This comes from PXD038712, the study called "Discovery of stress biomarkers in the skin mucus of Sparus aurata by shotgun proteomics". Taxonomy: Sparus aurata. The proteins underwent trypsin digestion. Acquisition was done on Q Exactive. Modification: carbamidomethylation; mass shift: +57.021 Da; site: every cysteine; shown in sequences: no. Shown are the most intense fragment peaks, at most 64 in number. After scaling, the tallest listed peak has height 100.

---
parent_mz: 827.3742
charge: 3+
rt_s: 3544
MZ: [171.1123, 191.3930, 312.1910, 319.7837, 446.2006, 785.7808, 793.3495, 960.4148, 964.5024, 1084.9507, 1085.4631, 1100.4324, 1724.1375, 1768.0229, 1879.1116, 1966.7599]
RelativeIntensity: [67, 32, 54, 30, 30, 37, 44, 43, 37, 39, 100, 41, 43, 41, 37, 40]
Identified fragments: y8 at 793.3495; y19^2 at 1084.9507; b3 at 312.1910; a2 at 171.1123
Peptide: TPLSYSCETRSEYIGDGSACVK [low]
Measured neutral mass: 2479.101 Da